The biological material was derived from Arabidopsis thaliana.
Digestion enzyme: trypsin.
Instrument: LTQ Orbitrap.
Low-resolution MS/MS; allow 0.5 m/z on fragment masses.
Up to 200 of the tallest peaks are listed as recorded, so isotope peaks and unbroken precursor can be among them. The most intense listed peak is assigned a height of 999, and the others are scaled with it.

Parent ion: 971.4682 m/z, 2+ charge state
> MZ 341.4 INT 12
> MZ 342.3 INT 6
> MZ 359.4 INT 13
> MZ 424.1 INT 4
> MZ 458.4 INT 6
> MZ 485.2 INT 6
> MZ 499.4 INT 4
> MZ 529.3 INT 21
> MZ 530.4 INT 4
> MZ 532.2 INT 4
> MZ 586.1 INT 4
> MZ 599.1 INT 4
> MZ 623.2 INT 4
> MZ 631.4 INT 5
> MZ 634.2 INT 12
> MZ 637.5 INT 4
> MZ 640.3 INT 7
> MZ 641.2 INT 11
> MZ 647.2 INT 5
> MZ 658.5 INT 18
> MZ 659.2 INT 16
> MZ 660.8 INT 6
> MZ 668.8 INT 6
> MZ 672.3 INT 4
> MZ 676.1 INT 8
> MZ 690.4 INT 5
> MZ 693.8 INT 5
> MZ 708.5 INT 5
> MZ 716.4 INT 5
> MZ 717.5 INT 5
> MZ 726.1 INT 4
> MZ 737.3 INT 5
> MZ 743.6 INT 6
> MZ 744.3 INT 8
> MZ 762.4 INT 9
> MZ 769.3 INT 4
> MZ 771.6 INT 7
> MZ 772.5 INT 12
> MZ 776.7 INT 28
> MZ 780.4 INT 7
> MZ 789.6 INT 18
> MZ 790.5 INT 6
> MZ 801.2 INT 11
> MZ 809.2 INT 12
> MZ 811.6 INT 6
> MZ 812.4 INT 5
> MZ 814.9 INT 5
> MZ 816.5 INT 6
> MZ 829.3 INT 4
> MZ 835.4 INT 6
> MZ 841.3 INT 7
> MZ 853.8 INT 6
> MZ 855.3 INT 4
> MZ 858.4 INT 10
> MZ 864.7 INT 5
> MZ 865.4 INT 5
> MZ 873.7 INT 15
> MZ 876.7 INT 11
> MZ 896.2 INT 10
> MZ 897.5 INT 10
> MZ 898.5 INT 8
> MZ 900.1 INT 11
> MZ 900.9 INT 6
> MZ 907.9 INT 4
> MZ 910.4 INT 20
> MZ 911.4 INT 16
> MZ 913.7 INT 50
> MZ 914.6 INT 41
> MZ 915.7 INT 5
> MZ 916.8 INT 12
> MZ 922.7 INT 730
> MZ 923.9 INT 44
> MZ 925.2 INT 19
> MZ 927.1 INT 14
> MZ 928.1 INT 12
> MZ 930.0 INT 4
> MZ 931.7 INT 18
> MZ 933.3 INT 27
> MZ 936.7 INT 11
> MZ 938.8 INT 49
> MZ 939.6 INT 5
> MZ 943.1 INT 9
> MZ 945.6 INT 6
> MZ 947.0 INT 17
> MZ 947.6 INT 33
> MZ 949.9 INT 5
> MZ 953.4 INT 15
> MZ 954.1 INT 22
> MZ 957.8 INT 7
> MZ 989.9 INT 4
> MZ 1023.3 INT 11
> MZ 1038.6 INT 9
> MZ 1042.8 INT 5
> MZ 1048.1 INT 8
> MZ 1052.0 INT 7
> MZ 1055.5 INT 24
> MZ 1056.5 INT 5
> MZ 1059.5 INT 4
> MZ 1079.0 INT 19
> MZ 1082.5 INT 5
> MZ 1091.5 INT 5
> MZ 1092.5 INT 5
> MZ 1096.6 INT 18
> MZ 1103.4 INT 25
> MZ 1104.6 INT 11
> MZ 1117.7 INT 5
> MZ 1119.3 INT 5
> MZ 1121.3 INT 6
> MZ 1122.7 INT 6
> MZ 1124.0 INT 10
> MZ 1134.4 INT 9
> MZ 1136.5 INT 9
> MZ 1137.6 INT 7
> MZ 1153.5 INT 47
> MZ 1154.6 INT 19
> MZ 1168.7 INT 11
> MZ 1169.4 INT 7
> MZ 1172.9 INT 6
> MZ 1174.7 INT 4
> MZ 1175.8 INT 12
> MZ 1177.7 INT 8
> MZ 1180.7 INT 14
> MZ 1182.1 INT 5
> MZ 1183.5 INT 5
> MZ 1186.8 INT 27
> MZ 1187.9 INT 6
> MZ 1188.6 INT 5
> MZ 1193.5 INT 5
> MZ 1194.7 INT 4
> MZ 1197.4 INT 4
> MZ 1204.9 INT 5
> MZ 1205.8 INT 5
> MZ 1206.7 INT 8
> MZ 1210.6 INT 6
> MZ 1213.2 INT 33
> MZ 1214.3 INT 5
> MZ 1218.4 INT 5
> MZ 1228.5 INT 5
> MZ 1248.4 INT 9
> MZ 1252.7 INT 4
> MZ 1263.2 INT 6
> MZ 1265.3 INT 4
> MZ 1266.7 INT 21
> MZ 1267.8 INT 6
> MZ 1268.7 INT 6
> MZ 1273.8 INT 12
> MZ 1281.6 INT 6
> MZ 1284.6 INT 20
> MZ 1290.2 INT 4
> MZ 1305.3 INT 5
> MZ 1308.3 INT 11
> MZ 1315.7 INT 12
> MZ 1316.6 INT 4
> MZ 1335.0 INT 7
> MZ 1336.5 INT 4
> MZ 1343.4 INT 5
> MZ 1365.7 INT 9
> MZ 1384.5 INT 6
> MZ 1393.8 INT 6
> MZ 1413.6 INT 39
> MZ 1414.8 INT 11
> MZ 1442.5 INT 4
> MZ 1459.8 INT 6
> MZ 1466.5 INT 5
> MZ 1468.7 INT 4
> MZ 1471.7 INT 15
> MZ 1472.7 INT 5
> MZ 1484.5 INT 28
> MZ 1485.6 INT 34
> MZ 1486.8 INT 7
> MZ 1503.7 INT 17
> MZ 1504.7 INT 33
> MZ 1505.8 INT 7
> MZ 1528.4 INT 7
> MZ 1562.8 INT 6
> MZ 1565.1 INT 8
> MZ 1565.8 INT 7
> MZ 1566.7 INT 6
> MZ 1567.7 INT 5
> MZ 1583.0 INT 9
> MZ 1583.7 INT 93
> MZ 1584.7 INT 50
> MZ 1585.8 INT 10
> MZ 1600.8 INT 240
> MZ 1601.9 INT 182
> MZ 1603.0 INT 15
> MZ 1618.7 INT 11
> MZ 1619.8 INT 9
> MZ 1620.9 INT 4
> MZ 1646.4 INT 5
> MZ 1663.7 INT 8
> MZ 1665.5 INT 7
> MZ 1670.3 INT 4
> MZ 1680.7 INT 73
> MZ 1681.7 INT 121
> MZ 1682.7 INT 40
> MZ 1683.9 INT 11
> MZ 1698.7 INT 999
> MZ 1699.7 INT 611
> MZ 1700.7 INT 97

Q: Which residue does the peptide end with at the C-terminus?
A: K = lysine.

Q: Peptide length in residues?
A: Residues: 17.

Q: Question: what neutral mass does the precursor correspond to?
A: Multiplying (m/z − 1.00728) by 2 gives a neutral mass of 1940.922 Da.

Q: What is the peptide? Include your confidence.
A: NLYGEVIGTRT[Phospho]EAVDPK (confidence 0.90) or NLYGEVIGT[Phospho]RTEAVDPK (confidence 0.10)
Too few site-determining ions to place the modification firmly.

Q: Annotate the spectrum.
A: 529.3 = y_5+ | 1153.5 = y_10+ | 776.7 = y_14++ | 947.6 = b_9+ | 1103.4 = b_10+ | 1284.6 = b_11+ | 1413.6 = b_12+ | 1484.5 = b_13+ | 1583.7 = b_14+ | 1698.7 = b_15+ | 1055.5 = y_10-H3PO4+ | 1186.8 = b_11-H3PO4+ | 1485.6 = b_14-H3PO4+ | 1600.8 = b_15-H3PO4+ | 1680.7 = b_15-H2O+ | 1681.7 = b_15-NH3+ | 922.7 = precursor-H3PO4++ | 530.4 = y_5+ isotope | 1056.5 = y_10-H3PO4+ isotope | 1154.6 = y_10+ isotope | 1187.9 = b_11-H3PO4+ isotope | 1414.8 = b_12+ isotope | 1486.8 = b_14-H3PO4+ isotope | 1584.7 = b_14+ isotope | 1601.9 = b_15-H3PO4+ isotope | 1682.7 = b_15-NH3+ isotope | 1699.7 = b_15+ isotope

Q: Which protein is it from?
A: Chlorophyll a-b binding protein CP29.2, chloroplastic (LHCB4.2, Q9XF88), residues 101 to 117 (shared; other genes: 1).

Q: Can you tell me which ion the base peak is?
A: The ion b_15+ gives the peak at m/z 1698.7; it corresponds to the first 15 residues (NLYGEVIGTRTEAVD), charge 1+.